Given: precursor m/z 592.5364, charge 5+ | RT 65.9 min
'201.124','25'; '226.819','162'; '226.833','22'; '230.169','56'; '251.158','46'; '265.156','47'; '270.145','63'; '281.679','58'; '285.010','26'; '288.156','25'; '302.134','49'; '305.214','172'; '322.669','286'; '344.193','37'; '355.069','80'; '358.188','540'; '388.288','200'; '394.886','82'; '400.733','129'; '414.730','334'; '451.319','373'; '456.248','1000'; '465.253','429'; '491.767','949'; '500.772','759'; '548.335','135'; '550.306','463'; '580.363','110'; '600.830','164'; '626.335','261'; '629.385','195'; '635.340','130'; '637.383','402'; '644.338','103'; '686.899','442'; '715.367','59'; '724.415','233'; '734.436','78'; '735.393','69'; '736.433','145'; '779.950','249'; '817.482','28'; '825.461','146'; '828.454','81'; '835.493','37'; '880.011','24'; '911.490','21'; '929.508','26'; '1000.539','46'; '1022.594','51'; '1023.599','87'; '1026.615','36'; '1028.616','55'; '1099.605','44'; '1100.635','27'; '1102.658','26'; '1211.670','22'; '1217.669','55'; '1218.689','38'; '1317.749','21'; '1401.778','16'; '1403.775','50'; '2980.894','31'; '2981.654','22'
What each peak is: 451.32 (y1+), 580.36 (y2+), 637.38 (y3+), 724.42 (y4+), 825.46 (y5+), 629.39 (y6++), 686.90 (y7++), 736.43 (y8++), 779.95 (y9++), 880.01 (y11++), 265.16 (b2++), 644.34 (b3+), 322.67 (b3++), 715.37 (b4+), 358.19 (b4++), 828.45 (b5+), 414.73 (b5++), 929.51 (b6+), 465.25 (b6++), 1000.54 (b7+), 500.77 (b7++), 1099.61 (b8+), 550.31 (b8++), 600.83 (b9++), 281.68 (y2-H2O++), 911.49 (b6-H2O+), 456.25 (b6-H2O++), 491.77 (b7-H2O++), 635.34 (b10-H2O++), 735.39 (b12-H2O++), 201.12 (internal VT), 270.15 (internal VTS-H2O), 288.16 (internal VTS), 302.13 (internal SVD), 548.34 (internal DK[+304.2071]), 734.44 (internal SVDK[+304.2071]), 305.21 (tag ion)
Matches:
1) [+304.2071]-SHDALTAVTSLSVDK[+304.2071]TSGEK[+304.2071] - secure, 99%
Formula: C109[13C]21H219N27[15N]6O43 | Mass error: -1.2 ppm | Cleavages seen: 17 of 19

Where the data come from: Peptides were produced with trypsin as the protease. What were the spectra measured on? Orbitrap Fusion Lumos.